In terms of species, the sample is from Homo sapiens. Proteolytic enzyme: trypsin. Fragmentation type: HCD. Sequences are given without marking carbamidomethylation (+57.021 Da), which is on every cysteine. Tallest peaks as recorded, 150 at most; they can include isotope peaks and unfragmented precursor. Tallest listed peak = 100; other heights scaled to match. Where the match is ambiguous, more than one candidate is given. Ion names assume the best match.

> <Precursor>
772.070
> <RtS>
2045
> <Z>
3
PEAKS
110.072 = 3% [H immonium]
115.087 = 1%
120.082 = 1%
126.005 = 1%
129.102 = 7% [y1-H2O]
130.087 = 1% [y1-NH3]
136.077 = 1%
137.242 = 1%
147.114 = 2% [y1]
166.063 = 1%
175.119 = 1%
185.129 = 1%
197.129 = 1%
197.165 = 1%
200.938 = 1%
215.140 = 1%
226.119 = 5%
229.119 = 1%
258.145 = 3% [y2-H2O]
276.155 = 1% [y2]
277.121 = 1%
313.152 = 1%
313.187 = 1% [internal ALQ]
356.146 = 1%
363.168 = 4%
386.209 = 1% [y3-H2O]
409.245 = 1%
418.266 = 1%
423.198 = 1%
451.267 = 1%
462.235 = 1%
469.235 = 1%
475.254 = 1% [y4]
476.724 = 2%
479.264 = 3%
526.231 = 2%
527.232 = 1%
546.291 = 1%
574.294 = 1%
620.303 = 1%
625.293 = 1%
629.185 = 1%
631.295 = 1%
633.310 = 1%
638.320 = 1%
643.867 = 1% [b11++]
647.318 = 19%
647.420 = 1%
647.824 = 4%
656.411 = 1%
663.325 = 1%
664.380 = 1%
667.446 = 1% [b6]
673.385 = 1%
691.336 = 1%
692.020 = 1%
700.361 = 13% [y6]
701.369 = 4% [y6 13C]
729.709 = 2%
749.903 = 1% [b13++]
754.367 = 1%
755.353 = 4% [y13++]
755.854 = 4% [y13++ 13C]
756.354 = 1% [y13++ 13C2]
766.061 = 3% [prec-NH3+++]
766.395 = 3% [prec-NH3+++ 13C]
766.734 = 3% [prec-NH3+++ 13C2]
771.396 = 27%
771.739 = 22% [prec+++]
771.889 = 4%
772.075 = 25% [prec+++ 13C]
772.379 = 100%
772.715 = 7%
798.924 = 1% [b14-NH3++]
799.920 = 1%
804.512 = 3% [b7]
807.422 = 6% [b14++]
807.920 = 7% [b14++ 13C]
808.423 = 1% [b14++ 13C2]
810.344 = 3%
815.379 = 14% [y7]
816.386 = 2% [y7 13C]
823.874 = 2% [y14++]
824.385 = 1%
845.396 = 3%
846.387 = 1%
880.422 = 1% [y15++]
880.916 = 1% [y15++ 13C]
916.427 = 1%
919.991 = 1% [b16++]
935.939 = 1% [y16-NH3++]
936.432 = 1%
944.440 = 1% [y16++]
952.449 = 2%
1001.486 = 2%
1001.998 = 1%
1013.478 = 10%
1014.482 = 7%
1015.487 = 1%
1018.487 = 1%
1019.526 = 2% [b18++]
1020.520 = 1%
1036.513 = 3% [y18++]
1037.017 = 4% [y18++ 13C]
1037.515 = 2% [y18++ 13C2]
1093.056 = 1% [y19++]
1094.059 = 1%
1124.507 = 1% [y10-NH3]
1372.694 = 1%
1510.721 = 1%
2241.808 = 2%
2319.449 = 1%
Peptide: KLALQLHPDRNPDDPQAQEK selected as M+1
P(correct): 0.90
Formula: C99H161N31O33
Matched intensity: 38%
Source protein: DnaJ homolog subfamily B member 11 (DNAJB11, Q9UBS4)
Residues: 47-66
Measured neutral mass: 2313.188 Da (M+1 peak)
Order not shown by the fragments: A3-L4, P8-N11, P12-D13, P15-Q16, A17-Q18